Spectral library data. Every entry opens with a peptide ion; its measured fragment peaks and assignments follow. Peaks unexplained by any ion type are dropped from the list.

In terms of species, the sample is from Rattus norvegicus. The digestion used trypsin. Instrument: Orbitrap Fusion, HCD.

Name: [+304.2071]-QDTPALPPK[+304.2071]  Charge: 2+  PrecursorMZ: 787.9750
169.097 4 (int PA)
305.214 26 (cleaved tag)
405.278 7 (a1)
433.272 18 (b1)
451.320 91 (y1)
548.300 78 (b2)
548.372 43 (y2)
621.352 8 (a3)
627.414 5 (y3-H2O)
631.337 5 (b3-H2O)
645.425 100 (y3)
649.347 31 (b3)
746.401 6 (b4)
758.509 8 (y4)
817.437 37 (b5)
902.528 10 (a6)
926.599 4 (y6)
930.521 20 (b6)
How sure: 99%

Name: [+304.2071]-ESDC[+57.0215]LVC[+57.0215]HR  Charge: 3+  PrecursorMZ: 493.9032
157.108 5 (y1-H2O)
158.092 20 (y1-NH3)
175.119 97 (y1)
185.056 11 (int SD-H2O)
203.066 8 (int SD)
270.102 6 (int C[+57.0215]H-CO)
294.167 6 (y2-H2O)
295.151 20 (y2-NH3)
298.096 36 (int C[+57.0215]H)
305.214 29 (cleaved tag)
312.177 27 (y2)
373.190 4 (int C[+57.0215]LV)
406.262 10 (a1)
434.256 70 (b1)
455.181 14 (y3-NH3)
472.208 97 (y3)
503.278 31 (b2-H2O)
521.289 29 (b2)
554.250 8 (y4-NH3)
571.276 93 (y4)
618.304 9 (b3-H2O)
636.315 100 (b3)
684.360 29 (y5)
768.351 26 (a4)
796.346 42 (b4)
844.391 9 (y6)
881.433 5 (a5)
909.430 7 (b5)
How sure: 99%

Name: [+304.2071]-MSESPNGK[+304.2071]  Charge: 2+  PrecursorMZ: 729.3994
305.214 83 (cleaved tag)
408.260 46 (a1)
436.254 78 (b1)
451.319 52 (y1)
505.277 8 (b2-H2O)
508.341 51 (y2)
523.287 35 (b2)
622.384 10 (y3)
624.334 21 (a3)
634.317 9 (b3-H2O)
652.329 50 (b3)
701.424 7 (y4-H2O)
702.409 15 (y4-NH3)
711.366 18 (a4)
719.437 100 (y4)
721.350 12 (b4-H2O)
739.361 64 (b4)
806.470 33 (y5)
917.498 8 (y6-H2O)
950.455 17 (b6)
1007.478 8 (b7)
1022.542 19 (y7)
How sure: 99%

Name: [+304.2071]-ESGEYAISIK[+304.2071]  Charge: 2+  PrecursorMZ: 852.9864
136.076 8 (imm(Y))
305.214 34 (cleaved tag)
406.262 9 (a1)
434.257 46 (b1)
451.320 100 (y1)
521.288 12 (b2)
564.404 22 (y2)
578.311 9 (b3)
651.436 53 (y3)
679.358 16 (a4)
707.352 52 (b4)
764.520 15 (y4)
835.557 11 (y5)
842.421 11 (a5)
870.416 39 (b5)
913.457 8 (a6)
941.452 66 (b6)
998.617 6 (y6)
1054.537 28 (b7)
1123.558 16 (b8-H2O)
1141.570 12 (b8)
1236.642 6 (b9-H2O)
1271.715 6 (y9)
How sure: 99%